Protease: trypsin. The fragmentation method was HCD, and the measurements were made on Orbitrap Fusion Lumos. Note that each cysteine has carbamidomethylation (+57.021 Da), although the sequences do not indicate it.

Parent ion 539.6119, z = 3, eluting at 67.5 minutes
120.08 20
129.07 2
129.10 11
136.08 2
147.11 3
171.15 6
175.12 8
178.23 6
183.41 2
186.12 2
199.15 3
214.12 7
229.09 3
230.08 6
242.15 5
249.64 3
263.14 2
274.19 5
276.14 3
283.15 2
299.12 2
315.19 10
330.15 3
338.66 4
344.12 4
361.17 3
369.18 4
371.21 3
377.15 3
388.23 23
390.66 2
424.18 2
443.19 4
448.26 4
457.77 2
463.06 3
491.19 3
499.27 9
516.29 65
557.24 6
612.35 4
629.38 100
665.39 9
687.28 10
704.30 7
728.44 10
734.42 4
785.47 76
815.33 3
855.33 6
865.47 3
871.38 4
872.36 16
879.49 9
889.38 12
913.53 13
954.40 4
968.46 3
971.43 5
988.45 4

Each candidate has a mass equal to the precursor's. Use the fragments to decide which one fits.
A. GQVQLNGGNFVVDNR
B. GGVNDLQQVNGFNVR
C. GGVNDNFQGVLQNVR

C; GGVNDNFQGVLQNVR.

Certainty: 99%
Peak annotations: y1 (175.12) | y2 (274.19) | y3 (388.23) | y4 (516.29) | y5 (629.38) | y5++ (315.19) | y6 (728.44) | y7 (785.47) | y8 (913.53) | b3 (214.12) | b5 (443.19) | b6 (557.24) | b7 (704.30) | b9 (889.38) | b10 (988.45) | y3-NH3 (371.21) | y4-NH3 (499.27) | y5-NH3 (612.35) | b7-NH3 (687.28) | b8-NH3 (815.33) | b9-H2O (871.38) | b9-NH3 (872.36) | b10-NH3 (971.43) | a3 (186.12) | internal ND (230.08) | internal LQ (242.15) | internal FQ (276.14) | internal NDN (344.12) | internal DNF (377.15) | internal NDNF (491.19) | imm(F) (120.08)